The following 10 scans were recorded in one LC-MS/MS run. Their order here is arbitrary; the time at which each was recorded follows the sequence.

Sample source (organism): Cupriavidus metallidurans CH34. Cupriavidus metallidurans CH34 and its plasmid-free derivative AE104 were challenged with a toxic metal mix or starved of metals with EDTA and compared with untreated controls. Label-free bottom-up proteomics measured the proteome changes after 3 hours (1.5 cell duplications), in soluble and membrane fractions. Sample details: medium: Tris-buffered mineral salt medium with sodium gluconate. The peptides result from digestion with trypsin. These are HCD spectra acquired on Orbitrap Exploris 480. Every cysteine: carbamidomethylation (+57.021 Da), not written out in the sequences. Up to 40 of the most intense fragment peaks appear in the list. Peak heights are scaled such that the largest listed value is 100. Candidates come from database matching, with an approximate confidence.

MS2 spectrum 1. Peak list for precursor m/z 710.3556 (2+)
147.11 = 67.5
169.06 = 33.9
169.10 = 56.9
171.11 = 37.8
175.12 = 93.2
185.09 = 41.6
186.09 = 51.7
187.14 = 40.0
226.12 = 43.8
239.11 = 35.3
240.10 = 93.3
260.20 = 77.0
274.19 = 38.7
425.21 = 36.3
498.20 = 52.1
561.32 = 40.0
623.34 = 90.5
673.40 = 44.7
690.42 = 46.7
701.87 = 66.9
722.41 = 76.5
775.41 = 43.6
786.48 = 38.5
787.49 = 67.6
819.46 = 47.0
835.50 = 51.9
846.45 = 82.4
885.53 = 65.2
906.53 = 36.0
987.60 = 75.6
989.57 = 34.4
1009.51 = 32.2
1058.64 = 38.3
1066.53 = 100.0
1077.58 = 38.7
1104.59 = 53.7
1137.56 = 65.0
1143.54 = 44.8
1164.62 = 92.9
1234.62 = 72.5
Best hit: GQPAGYAVDLCLR, very high, 99%
Peak identities:
b2-NH3: 169.06
y1: 175.12
b2: 186.09
int PAG: 226.12
y4: 561.32
y6: 775.41
y7: 846.45
y8: 1009.51
y9: 1066.53
y10: 1137.56
y11: 1234.62
Retention time: 81.4 min

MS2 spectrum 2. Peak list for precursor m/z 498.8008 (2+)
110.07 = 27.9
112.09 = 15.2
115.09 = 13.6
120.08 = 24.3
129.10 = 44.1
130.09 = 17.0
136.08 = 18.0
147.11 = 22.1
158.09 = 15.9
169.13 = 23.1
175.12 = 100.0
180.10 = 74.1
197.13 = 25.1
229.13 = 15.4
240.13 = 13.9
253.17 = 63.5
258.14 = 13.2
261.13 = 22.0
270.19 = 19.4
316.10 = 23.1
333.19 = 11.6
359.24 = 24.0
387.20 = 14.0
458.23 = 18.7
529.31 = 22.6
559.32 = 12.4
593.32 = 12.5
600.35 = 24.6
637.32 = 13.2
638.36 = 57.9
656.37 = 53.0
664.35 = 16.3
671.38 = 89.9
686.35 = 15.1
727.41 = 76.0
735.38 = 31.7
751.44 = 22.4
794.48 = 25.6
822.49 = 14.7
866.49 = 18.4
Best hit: LRAPAEIAR, very high, 99%
Peak identities:
imm(R-NH3): 112.09
y1-NH3: 158.09
y1: 175.12
y2-NH3: 229.13
int APA: 240.13
b2-NH3: 253.17
b2: 270.19
y3: 359.24
y5: 559.32
b6: 638.36
y6: 656.37
y7: 727.41
b7: 751.44
a8: 794.48
b8: 822.49
y8-NH3: 866.49
Retention time: 31.5 min

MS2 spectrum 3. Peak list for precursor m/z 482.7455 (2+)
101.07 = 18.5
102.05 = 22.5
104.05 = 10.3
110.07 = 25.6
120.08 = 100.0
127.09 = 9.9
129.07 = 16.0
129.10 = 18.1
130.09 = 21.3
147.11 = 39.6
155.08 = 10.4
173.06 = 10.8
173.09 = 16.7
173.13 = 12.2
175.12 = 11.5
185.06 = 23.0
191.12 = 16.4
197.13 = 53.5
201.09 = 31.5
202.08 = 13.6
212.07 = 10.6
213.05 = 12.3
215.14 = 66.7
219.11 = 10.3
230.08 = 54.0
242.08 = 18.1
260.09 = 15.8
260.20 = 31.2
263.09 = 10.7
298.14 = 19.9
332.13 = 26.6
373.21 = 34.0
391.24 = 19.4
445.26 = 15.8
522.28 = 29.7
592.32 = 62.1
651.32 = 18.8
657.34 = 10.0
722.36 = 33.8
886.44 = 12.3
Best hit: ELAEMMLK, very high, 99%
Peak identities:
a1: 102.05
imm(M): 104.05
y1-H2O: 129.10
y1-NH3: 130.09
y1: 147.11
a2: 215.14
y2: 260.20
int AEM: 332.13
y3: 391.24
y4: 522.28
y5: 651.32
y6: 722.36
Retention time: 67.7 min

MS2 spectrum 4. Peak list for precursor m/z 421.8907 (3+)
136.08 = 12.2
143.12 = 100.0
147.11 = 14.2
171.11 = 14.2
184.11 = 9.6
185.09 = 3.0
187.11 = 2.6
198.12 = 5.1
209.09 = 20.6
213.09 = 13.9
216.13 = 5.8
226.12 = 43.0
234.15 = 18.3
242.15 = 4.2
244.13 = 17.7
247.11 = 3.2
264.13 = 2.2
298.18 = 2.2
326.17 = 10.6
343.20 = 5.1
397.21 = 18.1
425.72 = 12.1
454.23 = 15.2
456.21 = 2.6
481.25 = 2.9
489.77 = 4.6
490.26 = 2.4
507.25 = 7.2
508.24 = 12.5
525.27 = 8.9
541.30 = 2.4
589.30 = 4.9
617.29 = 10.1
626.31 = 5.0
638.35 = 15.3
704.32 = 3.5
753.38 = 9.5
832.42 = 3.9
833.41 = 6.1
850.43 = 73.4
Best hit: AVDKPDIQYSK, very high, 99%
Peak identities:
imm(Y): 136.08
a2: 143.12
y1: 147.11
b2: 171.11
int PD-CO: 185.09
int PD: 213.09
y2-H2O: 216.13
y2: 234.15
int IQ: 242.15
int DK: 244.13
int PDI: 326.17
int VDK: 343.20
y3: 397.21
y7^2: 425.72
int PDIQ: 454.23
int DKPD: 456.21
y8-NH3^2: 481.25
y8^2: 489.77
y4-H2O: 507.25
y4-NH3: 508.24
y4: 525.27
int PDIQY: 617.29
b6: 626.31
y5: 638.35
int PDIQYS: 704.32
y6: 753.38
y7-H2O: 832.42
y7-NH3: 833.41
y7: 850.43
Retention time: 29.4 min

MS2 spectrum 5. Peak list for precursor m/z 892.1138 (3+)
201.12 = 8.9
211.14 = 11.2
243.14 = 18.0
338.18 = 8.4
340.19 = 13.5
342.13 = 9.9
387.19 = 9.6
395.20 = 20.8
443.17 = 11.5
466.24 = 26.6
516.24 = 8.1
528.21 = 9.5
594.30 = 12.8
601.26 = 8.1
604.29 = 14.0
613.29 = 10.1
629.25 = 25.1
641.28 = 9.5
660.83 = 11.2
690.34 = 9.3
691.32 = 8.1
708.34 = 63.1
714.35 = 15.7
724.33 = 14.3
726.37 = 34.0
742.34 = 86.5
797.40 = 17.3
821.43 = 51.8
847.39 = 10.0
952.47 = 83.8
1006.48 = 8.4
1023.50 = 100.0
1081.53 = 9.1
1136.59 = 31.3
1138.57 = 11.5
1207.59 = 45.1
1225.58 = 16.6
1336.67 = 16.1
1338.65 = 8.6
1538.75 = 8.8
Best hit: TPDEWIPIEGSLEAIAMLNQAGYR, very high, 99%
Peak identities:
int SL: 201.12
int IP: 211.14
int IE: 243.14
y2: 338.18
int PIE: 340.19
int PDE: 342.13
y3: 395.20
b4: 443.17
y4: 466.24
int PDEW: 528.21
y5: 594.30
a5: 601.26
b5: 629.25
y6-NH3: 691.32
y6: 708.34
a6: 714.35
b6-H2O: 724.33
b6: 742.34
y15^2: 797.40
y7: 821.43
b8: 952.47
y9-NH3: 1006.48
y9: 1023.50
b9: 1081.53
y10: 1136.59
b11: 1225.58
y12: 1336.67
b12: 1338.65
b14: 1538.75
Retention time: 169.8 min

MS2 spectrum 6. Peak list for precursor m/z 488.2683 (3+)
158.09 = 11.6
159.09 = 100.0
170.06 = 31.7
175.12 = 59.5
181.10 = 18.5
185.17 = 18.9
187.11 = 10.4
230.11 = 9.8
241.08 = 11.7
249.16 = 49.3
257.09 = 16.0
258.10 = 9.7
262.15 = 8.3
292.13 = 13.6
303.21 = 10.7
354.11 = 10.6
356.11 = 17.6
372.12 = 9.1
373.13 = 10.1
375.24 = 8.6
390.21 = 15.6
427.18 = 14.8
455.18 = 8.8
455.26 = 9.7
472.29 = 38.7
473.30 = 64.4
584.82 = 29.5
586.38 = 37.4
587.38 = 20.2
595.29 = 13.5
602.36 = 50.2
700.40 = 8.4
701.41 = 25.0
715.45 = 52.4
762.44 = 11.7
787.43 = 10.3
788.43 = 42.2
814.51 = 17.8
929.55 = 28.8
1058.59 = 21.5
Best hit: LYQEDVLEGIKR, very high, 99%
Peak identities:
y1-NH3: 158.09
y1: 175.12
a2: 249.16
y2: 303.21
y10-H2O^2: 584.82
y5: 602.36
y6: 715.45
y7: 814.51
y8: 929.55
y9: 1058.59
Retention time: 66.0 min

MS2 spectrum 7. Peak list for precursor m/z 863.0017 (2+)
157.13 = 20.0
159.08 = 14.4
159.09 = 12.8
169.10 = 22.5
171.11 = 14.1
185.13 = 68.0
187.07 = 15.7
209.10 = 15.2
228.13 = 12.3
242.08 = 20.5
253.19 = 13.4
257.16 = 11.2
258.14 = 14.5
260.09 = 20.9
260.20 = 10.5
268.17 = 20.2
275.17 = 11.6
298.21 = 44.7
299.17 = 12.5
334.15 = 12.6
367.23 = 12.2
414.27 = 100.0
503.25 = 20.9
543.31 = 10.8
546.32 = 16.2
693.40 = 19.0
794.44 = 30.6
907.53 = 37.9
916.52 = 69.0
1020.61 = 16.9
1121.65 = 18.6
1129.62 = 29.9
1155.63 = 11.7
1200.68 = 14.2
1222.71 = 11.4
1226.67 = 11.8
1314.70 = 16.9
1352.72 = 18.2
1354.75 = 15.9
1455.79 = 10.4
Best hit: IALLNAGGVPIYEPGLK, very high, 99%
Peak identities:
a2: 157.13
int GL: 171.11
b2: 185.13
int LN: 228.13
y2: 260.20
int PGL: 268.17
b3: 298.21
int LNA: 299.17
int GVPI: 367.23
y4: 414.27
int PIYE: 503.25
y5: 543.31
b8-NH3: 693.40
y8: 916.52
y11: 1129.62
y13: 1314.70
Retention time: 120.5 min

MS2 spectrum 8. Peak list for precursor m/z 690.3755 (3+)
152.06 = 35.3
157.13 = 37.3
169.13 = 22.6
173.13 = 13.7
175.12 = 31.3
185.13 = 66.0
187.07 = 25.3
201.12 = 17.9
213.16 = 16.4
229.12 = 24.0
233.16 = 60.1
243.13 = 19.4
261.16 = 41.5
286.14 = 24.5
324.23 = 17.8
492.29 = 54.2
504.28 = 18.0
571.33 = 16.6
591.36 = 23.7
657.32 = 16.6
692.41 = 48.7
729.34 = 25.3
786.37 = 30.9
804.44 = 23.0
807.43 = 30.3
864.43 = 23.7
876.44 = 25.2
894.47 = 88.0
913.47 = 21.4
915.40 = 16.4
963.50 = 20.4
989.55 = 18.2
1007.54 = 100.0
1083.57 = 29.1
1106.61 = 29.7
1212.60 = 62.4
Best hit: LFLDGFGNVVLSDTVGFIR, very high, 99%
Peak identities:
int LS-CO: 173.13
y1: 175.12
int LS: 201.12
int VL: 213.16
int LD: 229.12
a2: 233.16
b2: 261.16
int LDG: 286.14
y4: 492.29
y9^2: 504.28
y5: 591.36
y6: 692.41
y7: 807.43
b8: 864.43
y8-H2O: 876.44
y8: 894.47
b9: 963.50
y9-H2O: 989.55
y9: 1007.54
y10: 1106.61
Retention time: 167.8 min

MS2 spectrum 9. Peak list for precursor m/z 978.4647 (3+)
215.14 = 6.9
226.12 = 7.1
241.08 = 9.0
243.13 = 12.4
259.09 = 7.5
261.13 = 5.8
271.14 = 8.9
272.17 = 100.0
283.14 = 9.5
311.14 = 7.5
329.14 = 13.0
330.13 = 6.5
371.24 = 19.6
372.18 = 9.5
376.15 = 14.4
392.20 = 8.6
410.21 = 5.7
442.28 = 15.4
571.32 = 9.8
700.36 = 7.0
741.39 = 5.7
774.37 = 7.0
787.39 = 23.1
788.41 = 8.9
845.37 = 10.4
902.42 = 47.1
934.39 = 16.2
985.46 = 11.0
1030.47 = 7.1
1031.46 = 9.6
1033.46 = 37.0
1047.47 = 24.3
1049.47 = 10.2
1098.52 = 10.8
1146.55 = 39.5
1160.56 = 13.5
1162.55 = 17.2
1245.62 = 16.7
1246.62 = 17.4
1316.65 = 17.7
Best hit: M[Oxidation]DLTEQEALLEEAQAVLMDSEEAVPR, very high, 99%
Peak identities:
int LT: 215.14
int EE-H2O: 241.08
int LE: 243.13
int EE: 259.09
int AQA: 271.14
y2: 272.17
int QEA-H2O: 311.14
int QEA: 329.14
y3: 371.24
int LEE: 372.18
b3: 376.15
y4: 442.28
y5: 571.32
y6: 700.36
y7: 787.39
y8: 902.42
b8: 934.39
y9: 1033.46
b9: 1047.47
y10: 1146.55
b10: 1160.56
y11: 1245.62
y11 M+1: 1246.62
y12: 1316.65
Retention time: 165.8 min

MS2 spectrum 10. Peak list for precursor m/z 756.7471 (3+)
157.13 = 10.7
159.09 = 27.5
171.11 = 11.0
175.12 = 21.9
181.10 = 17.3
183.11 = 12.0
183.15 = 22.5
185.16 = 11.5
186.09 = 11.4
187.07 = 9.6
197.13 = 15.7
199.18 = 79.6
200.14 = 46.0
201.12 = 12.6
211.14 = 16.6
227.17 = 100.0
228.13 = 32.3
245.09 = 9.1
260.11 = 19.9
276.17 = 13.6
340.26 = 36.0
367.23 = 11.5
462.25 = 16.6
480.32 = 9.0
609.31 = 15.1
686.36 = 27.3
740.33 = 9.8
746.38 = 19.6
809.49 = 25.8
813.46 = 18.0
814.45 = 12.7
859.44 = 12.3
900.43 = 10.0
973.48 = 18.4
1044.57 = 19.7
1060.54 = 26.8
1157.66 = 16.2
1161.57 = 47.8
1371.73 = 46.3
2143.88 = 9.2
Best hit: LIIIWGSNPITSNLHFWTR, very high, 99%
Peak identities:
imm(W): 159.09
y1: 175.12
int PI-CO: 183.15
a2: 199.18
int NL-CO: 200.14
int PI: 211.14
b2: 227.17
int NL: 228.13
y2: 276.17
b3: 340.26
y3: 462.25
y4: 609.31
y11^2: 686.36
y5: 746.38
y7: 973.48
y8: 1060.54
y9: 1161.57
y11: 1371.73
Retention time: 153.5 min